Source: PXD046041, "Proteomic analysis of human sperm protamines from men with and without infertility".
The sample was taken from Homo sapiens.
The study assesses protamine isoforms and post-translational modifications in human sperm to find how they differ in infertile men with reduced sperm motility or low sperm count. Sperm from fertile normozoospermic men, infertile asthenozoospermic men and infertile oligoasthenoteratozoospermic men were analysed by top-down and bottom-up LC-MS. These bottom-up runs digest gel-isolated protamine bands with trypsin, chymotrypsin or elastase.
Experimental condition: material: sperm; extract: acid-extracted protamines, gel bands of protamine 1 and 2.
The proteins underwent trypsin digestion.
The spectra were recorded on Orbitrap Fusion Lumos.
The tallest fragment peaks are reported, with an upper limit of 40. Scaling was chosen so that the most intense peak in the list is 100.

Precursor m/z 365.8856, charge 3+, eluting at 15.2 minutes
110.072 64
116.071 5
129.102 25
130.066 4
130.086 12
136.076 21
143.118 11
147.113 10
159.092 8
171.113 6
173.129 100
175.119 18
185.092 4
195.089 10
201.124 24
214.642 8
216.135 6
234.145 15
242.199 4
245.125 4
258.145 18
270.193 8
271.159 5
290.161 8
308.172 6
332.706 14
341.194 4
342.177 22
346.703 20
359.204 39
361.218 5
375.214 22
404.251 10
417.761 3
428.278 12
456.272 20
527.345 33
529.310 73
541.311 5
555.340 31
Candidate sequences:
1. RLWVHGLSK [0.99]
Modified residues: none; Calculated monoisotopic mass: 1094.6349 Da; Precursor mass error: +0.1 ppm; Matched intensity: 47%; Cleavages seen: 7 of 8; Neutral mass: 1094.635 Da; Stretches of unproven order: R1-L2
Peaks accounted for:
110.072 imm. H
129.102 y1-H2O
130.086 y1-NH3
147.113 y1
159.092 imm. W
216.135 y2-H2O
234.145 y2
242.199 a2
258.145 internal GLS
270.193 b2
271.159 y5²⁺
308.172 internal HGL
346.703 b5²⁺
375.214 b6²⁺
404.251 y4
428.278 a3
456.272 b3
527.345 a4
541.311 y5
555.340 b4